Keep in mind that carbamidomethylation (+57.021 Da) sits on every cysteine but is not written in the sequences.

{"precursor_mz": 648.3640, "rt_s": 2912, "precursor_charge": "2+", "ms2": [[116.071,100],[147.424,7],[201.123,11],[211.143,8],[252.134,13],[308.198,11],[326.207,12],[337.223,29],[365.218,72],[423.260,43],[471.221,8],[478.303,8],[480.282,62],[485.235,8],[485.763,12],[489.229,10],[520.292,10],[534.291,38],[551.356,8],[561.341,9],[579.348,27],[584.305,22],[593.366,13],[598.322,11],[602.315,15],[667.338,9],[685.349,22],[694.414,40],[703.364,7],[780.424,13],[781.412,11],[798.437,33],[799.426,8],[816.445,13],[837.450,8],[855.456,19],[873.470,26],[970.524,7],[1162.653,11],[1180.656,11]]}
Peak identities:
- 116.071: y1
- 326.207: y3
- 423.260: y4
- 480.282: y5
- 593.366: y6
- 694.414: y7
- 201.123: b2
- 489.229: b5
- 602.315: b6
- 703.364: b7
- 816.445: b8
- 873.470: b9
- 970.524: b10
- 1180.656: b12
- 211.143: y2-H2O
- 308.198: y3-H2O
- 471.221: b5-H2O
- 584.305: b6-H2O
- 685.349: b7-H2O
- 798.437: b8-H2O
- 799.426: b8-NH3
- 855.456: b9-H2O
- 1162.653: b12-H2O
- 252.134: int GPP
- 365.218: int IGPP
Peptide call: VTNSSITIGPPLP
ID confidence: very high, 99%
Elemental formula: C58H98N14O19; Precursor mass error: +0.1 ppm; Stretches of unproven order: V1-T2, N3-S5, P11-L12

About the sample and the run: Acquired with HCD fragmentation. No biological sample was used; the peptides were synthesised.